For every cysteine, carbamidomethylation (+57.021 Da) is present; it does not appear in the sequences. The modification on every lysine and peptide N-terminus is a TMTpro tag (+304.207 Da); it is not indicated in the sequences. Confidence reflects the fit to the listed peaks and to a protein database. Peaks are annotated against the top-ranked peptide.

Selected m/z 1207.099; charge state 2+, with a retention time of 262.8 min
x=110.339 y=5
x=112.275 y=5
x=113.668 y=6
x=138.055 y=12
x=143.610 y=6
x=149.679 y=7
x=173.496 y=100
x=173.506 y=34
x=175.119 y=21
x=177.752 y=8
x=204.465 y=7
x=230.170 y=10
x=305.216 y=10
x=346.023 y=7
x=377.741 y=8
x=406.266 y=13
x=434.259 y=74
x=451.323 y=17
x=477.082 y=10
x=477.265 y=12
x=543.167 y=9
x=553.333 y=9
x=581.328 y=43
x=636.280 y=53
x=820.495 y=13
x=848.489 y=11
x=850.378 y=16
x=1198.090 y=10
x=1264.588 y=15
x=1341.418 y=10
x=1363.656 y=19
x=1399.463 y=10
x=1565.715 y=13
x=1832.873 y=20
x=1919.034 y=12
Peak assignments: 175.119: y1, 636.280: y5, 850.378: y7, 1264.588: y11, 1363.656: y12, 1565.715: y14, 1832.873: y17, 434.259: b1, 581.328: b2, 848.489: b5, 406.266: a1, 553.333: a2, 820.495: a5, 1198.090: parent-H2O++, 305.216: whole tag
Likeliest peptide: EFPGLSDVTIAEVDCTAER (90%)
Chemical formula: C97[13C]7H166N24[15N]2O37S | Intensity explained: 54% | Bond coverage: 8 of 18 | Source protein: Thioredoxin domain-containing protein 5 (Txndc5, Q91W90) | Protein's organism: Mus musculus

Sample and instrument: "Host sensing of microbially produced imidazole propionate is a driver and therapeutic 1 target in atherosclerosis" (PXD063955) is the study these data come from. Organism: Mus musculus. Proteolytic enzyme: trypsin. Spectra were recorded on Orbitrap Fusion using HCD fragmentation.